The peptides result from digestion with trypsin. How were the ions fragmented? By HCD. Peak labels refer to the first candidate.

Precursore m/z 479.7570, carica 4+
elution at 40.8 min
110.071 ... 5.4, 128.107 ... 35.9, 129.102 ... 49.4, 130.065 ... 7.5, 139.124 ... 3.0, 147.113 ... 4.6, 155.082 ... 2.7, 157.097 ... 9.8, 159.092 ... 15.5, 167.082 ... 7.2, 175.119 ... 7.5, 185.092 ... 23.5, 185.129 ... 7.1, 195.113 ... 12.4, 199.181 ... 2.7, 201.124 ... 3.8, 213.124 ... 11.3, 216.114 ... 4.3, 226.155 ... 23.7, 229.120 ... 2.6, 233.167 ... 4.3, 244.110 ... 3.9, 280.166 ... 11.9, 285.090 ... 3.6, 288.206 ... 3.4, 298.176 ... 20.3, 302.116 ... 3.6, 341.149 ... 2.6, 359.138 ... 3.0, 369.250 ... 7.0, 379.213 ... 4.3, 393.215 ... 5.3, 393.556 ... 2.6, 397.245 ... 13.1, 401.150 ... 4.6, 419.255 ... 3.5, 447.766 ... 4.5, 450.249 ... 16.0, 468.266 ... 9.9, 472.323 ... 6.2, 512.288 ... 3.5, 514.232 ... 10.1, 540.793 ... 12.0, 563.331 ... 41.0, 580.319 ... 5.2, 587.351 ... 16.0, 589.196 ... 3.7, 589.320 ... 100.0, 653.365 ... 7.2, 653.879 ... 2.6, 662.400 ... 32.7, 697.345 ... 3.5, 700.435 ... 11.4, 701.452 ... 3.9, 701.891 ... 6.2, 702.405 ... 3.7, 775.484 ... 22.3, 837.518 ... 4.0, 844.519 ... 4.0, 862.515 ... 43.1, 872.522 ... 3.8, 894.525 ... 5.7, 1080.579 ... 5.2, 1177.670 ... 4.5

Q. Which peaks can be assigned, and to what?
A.
y1 +R: 175.12
y2 +L: 288.21
y4 +AL: 472.32
y5 +D: 587.35
y6 +L: 700.44
y7(2+) +H: 419.26
y8 +G: 894.53
y8(2+): 447.77
y9(2+) +E: 512.29
y10 +G: 1080.58
y10(2+): 540.79
y11(2+) +P: 589.32
y11(3+): 393.22
y12(2+) +K: 653.37
y13(2+) +P: 701.89
y13(3+): 468.27
b2 +[Acetyl]-LG: 213.12
b4 +WD: 514.23
y11-18(2+): 580.32
b2-18: 195.11
a1: 128.11
a2: 185.13
PG internal: 155.08
LD-28 internal: 201.12
GW-28 internal: 216.11
PK internal: 226.16
LD internal: 229.12
GW internal: 244.11
WD internal: 302.12
GWD internal: 359.14
immonium H: 110.07
immonium W: 159.09

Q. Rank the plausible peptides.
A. [Acetyl]-LGWDPKPGEGHLDALLR (near certain, 99%)
Looks chimeric with: PSLVIAFGR, charge 2, m/z 480.29; its peaks: b2 185.09, b3 298.18, b4 397.25, y4 450.25, y5 563.33, y6 662.40, y7 775.48, y8 862.52